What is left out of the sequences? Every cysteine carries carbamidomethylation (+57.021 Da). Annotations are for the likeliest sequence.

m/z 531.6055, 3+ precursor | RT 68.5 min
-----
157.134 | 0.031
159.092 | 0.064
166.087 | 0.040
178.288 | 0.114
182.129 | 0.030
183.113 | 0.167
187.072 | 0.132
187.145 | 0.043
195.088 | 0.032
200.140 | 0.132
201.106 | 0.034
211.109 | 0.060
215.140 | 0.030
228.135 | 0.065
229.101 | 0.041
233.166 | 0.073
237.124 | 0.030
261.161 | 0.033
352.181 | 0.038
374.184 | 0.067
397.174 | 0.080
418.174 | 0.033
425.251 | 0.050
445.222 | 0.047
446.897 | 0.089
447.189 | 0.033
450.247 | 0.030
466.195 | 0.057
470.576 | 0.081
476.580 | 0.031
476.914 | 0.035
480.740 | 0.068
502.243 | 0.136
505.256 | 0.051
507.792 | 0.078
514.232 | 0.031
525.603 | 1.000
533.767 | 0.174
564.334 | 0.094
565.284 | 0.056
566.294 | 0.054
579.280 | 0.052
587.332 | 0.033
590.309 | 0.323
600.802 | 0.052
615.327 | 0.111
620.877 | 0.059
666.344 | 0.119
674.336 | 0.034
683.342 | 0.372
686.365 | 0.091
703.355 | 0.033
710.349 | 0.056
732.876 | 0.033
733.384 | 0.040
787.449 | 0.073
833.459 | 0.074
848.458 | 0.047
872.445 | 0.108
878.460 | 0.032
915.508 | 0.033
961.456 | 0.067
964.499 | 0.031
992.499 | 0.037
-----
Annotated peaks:
166.087 → y1 +F
237.124 → y2 +A
374.184 → y3 +H
445.222 → y4 +A
502.243 → y5 +G
615.327 → y6 +I
686.365 → y7 +A
872.445 → y8 +W
505.256 → y9(2+) +H
533.767 → y10(2+) +G
590.309 → y11(2+) +L
683.342 → y13(2+) +GE
732.876 → y14(2+) +V
228.135 → b2 +QV
674.336 → y13-H2O(2+)
211.109 → b2-NH3
397.174 → b4-NH3
566.294 → b6-H2O
703.355 → b7-H2O
352.181 → b7-H2O(2+)
961.456 → b9-NH3
480.740 → b9-H2O(2+)
200.140 → a2
525.603 → precursor-H2O(3+)
187.072 → internal-GE
195.088 → internal-GH
159.092 → immonium W
733.384 → y14(2+) isotope
Peptide call: QVGELGHWAIGAHAF (confidence 0.99)
Mods: none | Chemical formula: C74H105N21O19 | Explained intensity: 64% | Organism: Escherichia coli | Measured neutral mass: 1591.795 Da | Peptide ends: one end was not made by the enzyme | Residues whose order the peaks leave open: G3-E4

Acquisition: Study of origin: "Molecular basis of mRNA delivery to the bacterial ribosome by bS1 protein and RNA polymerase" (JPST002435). This one is from Escherichia coli. Sample details: fraction: peptide SEC fraction 11. Peptides were produced with trypsin as the protease. The instrument was Orbitrap Fusion Lumos, and the fragmentation method was HCD.